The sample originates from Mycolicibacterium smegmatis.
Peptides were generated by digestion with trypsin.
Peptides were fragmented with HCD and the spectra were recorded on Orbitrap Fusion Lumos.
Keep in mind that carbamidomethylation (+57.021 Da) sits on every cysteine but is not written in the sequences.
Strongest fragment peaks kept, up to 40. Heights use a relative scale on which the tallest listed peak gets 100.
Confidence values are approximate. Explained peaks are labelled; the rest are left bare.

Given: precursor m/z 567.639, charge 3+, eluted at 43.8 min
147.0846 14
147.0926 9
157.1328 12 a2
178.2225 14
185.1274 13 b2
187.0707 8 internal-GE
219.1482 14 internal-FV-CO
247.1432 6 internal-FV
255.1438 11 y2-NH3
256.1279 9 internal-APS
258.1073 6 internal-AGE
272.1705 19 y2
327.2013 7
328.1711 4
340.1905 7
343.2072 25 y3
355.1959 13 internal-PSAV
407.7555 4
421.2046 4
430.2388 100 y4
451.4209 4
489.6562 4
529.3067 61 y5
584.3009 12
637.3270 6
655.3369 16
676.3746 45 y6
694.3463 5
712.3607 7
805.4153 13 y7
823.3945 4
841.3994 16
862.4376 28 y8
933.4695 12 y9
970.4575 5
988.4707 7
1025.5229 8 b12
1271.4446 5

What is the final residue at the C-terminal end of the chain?
R, that is, arginine.

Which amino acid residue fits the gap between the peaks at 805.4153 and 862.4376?
The gap equals 57.0223 and corresponds to glycine (G), which has a residue mass of 57.0215.

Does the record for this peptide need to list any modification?
No, nothing to report.

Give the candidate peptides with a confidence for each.
LAPSAVTGAAGEFVSAPR (confident, 99%)

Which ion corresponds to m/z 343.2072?
Identity of m/z 343.2072: y3 - the last 3 residues (APR), charge 1+.